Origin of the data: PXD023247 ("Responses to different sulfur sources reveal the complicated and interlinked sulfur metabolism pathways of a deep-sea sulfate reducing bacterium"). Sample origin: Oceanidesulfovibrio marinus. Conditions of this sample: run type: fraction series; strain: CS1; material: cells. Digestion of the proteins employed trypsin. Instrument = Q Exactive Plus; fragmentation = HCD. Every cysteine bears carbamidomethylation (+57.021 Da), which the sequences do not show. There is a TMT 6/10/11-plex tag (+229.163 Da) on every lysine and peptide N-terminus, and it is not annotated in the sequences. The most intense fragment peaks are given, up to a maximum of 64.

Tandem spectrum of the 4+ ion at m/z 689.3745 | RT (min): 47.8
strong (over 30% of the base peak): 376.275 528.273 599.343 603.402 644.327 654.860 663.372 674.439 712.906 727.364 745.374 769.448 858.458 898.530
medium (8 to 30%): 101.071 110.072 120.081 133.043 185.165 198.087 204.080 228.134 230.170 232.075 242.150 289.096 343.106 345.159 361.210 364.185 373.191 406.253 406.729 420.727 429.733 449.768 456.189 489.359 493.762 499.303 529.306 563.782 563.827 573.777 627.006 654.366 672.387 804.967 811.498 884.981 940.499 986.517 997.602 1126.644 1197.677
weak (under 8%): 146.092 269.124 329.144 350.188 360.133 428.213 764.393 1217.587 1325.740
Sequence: MPADTLQCALVQAEVSHANIK
Certainty: confident, 99%
Formula: C113[13C]8H202N30[15N]2O36S2
Mass error: +2.9 ppm
Share of listed intensity explained: 78%
Bonds covered: 19 of 20
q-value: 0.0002
Measured neutral mass: 2753.469 Da
Residues whose order the peaks leave open: P2-A3
Explained peaks: 745.37 b5 | 712.91 y11++ | 654.86 y10-NH3++ | 644.33 b4 | 376.28 y1 | 858.46 b6 | 599.34 y9++ | 674.44 y4 | 663.37 y10++ | 769.45 y12++ | 898.53 y6 | 603.40 y3 | 727.36 b5-H2O | 361.21 b1 | 345.16 int. CAL | 804.97 y13++ | 884.98 y14++ | 654.37 y10-H2O++ | 986.52 b7 | 133.04 imm. C(cam) | 101.07 imm. Q | 811.50 y5 | 406.25 y5++ | 232.08 int. CA | 489.36 y2 | 230.17 cleaved tag | 449.77 y6++ | 242.15 int. LQ | 228.13 int. VQ | 997.60 y7 | 529.31 b3 | 499.30 y7++ | 940.50 y15-NH3++ | 289.10 int. QC | 1197.68 y9 | 110.07 imm. H | 563.83 y8++ | 1126.64 y8 | 204.08 int. CA-CO | 428.21 int. VQAE | 329.14 int. QAE | 360.13 int. QCA | 1325.74 y10 | 1217.59 b9